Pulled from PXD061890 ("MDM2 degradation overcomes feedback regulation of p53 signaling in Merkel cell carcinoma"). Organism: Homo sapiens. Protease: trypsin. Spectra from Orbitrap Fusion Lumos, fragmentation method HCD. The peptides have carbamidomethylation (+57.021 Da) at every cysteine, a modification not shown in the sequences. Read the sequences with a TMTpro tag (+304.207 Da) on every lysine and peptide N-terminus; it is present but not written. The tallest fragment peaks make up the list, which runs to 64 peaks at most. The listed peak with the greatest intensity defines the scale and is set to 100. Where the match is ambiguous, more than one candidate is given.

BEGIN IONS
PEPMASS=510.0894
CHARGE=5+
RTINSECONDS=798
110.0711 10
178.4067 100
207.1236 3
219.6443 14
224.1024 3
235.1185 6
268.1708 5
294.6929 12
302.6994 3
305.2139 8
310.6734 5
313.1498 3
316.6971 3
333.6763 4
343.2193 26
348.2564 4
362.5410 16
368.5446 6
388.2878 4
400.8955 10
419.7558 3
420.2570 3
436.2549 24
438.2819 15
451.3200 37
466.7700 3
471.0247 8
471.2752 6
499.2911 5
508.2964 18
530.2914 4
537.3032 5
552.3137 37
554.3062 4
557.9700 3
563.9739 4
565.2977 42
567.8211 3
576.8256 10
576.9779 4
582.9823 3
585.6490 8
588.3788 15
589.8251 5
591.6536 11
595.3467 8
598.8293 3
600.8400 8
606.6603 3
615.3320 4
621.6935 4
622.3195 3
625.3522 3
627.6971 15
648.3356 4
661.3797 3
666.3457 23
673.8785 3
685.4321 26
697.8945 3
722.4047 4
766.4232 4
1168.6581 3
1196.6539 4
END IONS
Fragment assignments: 451.3200 y_1 +K, 588.3788 y_2 +H, 294.6929 y_2^2, 685.4321 y_3 +P, 343.2193 y_3^2, 508.2964 y_7^2, 576.8256 y_8^2 +H, 625.3522 y_9^2 +P, 673.8785 y_10^2 +P, 722.4047 y_11^2 +P, 595.3467 y_14^3 +AIR, 627.6971 y_15^3 +P, 661.3797 y_16^3 +T, 436.2549 b_1 +M, 565.2977 b_2 +E, 666.3457 b_3 +T, 552.3137 b_7^2, 600.8400 b_8^2 +P, 697.8945 b_10^2 +PP, 766.4232 b_11^2 +H, 530.2914 b_12^3 +G, 563.9739 b_13^3 +T, 420.2570 y_5-H2O^2, 471.2752 y_6-NH3^2, 499.2911 y_7-H2O^2, 567.8211 y_8-H2O^2, 648.3356 b_3-H2O, 537.3032 a_2, 207.1236 int. PH-CO, 235.1185 int. PH, 438.2819 int. PAIR, 110.0711 Imm-H, 305.2139 cleaved tag
Proposed peptides:
* METPAIRPPPHGTTAPHK (confident, 99%)
Molecular formula: C101[13C]14H186N28[15N]4O30S; Error: +0.9 ppm; Bonds covered: 14 of 17; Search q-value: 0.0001; From protein: Ankyrin repeat domain-containing protein 17 (ANKRD17, O75179); Residues: 2173-2190; Taxon: Homo sapiens; Precursor neutral mass: 2545.411 Da; Residues the ladder does not order: A5-R7, T14-A15